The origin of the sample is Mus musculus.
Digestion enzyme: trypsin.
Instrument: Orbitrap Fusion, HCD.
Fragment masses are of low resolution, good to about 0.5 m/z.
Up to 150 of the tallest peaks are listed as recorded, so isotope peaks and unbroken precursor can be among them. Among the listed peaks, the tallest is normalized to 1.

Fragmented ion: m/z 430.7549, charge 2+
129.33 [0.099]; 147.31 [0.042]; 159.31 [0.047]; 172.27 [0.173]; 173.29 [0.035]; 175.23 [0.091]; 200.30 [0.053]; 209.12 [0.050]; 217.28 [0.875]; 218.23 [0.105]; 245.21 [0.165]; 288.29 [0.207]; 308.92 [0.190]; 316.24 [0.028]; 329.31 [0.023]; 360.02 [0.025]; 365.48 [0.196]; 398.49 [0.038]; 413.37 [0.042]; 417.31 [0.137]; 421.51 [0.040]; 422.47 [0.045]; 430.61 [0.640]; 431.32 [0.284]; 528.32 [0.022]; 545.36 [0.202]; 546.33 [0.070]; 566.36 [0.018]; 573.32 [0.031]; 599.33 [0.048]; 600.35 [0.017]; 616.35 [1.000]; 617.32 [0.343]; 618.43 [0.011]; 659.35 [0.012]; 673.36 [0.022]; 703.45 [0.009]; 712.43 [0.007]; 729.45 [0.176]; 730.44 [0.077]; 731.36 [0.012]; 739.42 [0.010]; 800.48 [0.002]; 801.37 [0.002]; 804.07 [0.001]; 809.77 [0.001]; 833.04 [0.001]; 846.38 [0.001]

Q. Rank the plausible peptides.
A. MIAKEIR [very high]

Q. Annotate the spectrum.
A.
- y1, 175.23
- a2, 217.28
- b2, 245.21
- y2, 288.29
- y5(2+), 308.92
- b3, 316.24
- y6(2+), 365.48
- y3, 417.31
- y4-NH3, 528.32
- y4, 545.36
- y4 M+1, 546.33
- b5, 573.32
- y5-NH3, 599.33
- y5-NH3 M+1, 600.35
- y5, 616.35
- y5 M+1, 617.32
- y6, 729.45
- y6 M+1, 730.44

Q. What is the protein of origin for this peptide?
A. Rap guanine nucleotide exchange factor 2 (Rapgef2, Q8CHG7), residues 899 to 905; the same sequence is also encoded elsewhere (other genes: 1).

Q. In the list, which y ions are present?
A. y1, y2, y3, y4, y5 and y6.

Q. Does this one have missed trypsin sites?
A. The sequence shows 1: after K4.

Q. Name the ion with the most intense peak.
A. m/z 616.35 = y5; the last 5 residues (AKEIR), charge 1+.